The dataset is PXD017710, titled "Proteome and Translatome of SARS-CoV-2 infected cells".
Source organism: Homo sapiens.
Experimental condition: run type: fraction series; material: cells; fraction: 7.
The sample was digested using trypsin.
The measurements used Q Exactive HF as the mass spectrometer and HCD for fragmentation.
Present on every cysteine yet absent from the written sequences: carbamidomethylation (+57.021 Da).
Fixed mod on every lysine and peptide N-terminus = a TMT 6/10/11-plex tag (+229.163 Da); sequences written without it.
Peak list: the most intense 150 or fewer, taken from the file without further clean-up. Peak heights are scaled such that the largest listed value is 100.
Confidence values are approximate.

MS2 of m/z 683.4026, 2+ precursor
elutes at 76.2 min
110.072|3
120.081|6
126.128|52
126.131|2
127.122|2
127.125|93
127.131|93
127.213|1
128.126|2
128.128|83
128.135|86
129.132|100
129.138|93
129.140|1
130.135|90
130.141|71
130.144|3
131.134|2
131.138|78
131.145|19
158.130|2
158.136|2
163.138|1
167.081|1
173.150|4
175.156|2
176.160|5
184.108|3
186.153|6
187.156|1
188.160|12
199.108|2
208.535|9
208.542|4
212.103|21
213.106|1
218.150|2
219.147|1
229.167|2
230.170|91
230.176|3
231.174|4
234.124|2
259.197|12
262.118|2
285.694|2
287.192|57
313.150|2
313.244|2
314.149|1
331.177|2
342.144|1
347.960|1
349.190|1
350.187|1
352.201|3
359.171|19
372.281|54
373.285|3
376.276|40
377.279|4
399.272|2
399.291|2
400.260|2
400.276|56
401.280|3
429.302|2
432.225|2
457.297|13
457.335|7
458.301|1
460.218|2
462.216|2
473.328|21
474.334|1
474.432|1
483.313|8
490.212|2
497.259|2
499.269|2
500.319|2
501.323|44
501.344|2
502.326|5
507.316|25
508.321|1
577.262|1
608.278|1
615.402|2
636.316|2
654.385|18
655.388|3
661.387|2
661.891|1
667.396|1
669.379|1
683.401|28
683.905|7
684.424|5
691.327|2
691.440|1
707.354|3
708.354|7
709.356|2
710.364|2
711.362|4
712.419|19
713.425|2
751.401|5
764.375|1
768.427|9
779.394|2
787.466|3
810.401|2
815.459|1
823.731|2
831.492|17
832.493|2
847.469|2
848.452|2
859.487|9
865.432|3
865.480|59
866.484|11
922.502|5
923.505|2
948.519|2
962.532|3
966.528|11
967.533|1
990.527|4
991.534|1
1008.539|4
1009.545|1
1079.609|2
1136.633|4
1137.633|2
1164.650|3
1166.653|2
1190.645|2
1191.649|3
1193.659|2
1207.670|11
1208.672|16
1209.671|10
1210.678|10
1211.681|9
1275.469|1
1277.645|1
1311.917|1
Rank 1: GITPNFMK (0.99)
Modifications: only the fixed ones
Error: +1.1 ppm
Matched intensity: 86%
Backbone bonds with an ion: 7 of 7
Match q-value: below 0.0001
Protein: Mitochondrial adenyl nucleotide antiporter SLC25A24 (SLC25A24, Q6NUK1)
Neutral mass: 1364.791 Da
Peaks accounted for: 376.28 = y1; 507.32 = y2; 654.39 = y3; 768.43 = y4; 865.48 = y5; 966.53 = y6; 1079.61 = y7; 287.19 = b1; 400.28 = b2; 501.32 = b3; 712.42 = b5; 859.49 = b6; 990.53 = b7; 751.40 = y4-NH3; 848.45 = y5-NH3; 948.52 = y6-H2O; 483.31 = b3-H2O; 259.20 = a1; 372.28 = a2; 473.33 = a3; 684.42 = a5; 831.49 = a6; 962.53 = a7; 683.40 = prec++; 184.11 = internal PN-CO; 199.11 = internal TP; 212.10 = internal PN; 234.12 = internal NF-CO; 262.12 = internal NF; 313.15 = internal TPN; 359.17 = internal PNF; 460.22 = internal TPNF; 490.21 = internal PNFM; 120.08 = imm. F; 230.17 = intact tag; 126.13 = reporter ion; 126.13 = reporter ion; 127.12 = reporter ion; 127.13 = reporter ion; 127.13 = reporter ion; 128.13 = reporter ion; 128.13 = reporter ion; 128.14 = reporter ion; 129.13 = reporter ion; 129.14 = reporter ion; 129.14 = reporter ion; 130.14 = reporter ion; 130.14 = reporter ion; 130.14 = reporter ion; 131.13 = reporter ion; 131.14 = reporter ion; 131.15 = reporter ion; 213.11 = internal PN 13C; 231.17 = intact tag 13C; 373.29 = a2 13C; 377.28 = y1 13C; 401.28 = b2 13C; 474.33 = a3 13C; 502.33 = b3 13C; 508.32 = y2 13C; 655.39 = y3 13C; 683.91 = prec++ 13C; 713.43 = b5 13C; 832.49 = a6 13C; 866.48 = y5 13C; 967.53 = y6 13C; 991.53 = b7 13C